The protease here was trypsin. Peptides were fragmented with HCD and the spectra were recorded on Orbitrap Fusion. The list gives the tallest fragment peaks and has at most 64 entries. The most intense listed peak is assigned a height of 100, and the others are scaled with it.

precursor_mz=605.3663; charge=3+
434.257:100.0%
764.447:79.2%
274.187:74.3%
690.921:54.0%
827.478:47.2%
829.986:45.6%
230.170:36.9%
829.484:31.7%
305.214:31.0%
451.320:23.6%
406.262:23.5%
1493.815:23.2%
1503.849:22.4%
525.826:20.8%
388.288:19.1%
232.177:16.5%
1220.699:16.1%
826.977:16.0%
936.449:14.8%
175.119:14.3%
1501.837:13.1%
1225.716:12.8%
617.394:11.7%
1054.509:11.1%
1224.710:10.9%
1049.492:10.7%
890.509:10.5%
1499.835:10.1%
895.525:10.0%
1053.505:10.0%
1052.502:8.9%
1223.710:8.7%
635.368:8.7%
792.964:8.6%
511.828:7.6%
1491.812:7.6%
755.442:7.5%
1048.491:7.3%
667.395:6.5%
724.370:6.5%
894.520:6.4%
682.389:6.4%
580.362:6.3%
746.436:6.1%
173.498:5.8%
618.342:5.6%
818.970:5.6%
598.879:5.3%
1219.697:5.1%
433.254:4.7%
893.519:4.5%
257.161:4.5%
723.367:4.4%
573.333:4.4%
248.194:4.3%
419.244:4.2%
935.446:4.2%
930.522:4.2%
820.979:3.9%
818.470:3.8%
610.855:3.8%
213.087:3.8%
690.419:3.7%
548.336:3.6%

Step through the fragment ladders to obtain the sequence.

The precursor ion at m/z 605.3663 carries charge 3+, so its neutral mass is 1813.077 Da.

y series, read from the C-terminus, beginning at water plus a proton (19.018):
y1 451.320: +432.302 = K(+304.21)
y2 580.362: +129.042 = E
y3 667.395: +87.033 = S
y4 764.447: +97.052 = P
Difference between MH+ and the last y ion: 1049.64 = a gap (residues unknown)

From the N-terminus, the b series, with one proton (1.007) as its origin:
b1 434.257: +433.250 = E with the terminal +304.21
b3 618.342: +184.085 = tentatively P + S, order unknown

Joining the ladders at b 618.342 and y 764.447: 432.30 = K(+304.21)

From these steps alone: (+304.21)-E[184.085]K(+304.21)PSEK(+304.21).

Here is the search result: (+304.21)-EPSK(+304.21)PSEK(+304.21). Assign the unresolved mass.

- PS: calculated 184.085, observed 184.085
Whole peptide: calculated 1813.077 Da, measured 1813.077.

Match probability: 99%
Matched peaks: {"434.257": "b1", "764.447": "y4", "690.921": "y7^2+", "305.214": "whole tag", "451.320": "y1", "406.262": "a1", "525.826": "b4^2+", "617.394": "internal-PSK(+304.21)", "667.395": "y3", "682.389": "b7^2+", "580.362": "y2", "746.436": "y4-H2O", "618.342": "b3", "598.879": "y5^2+", "930.522": "internal-PSK(+304.21)PSE"}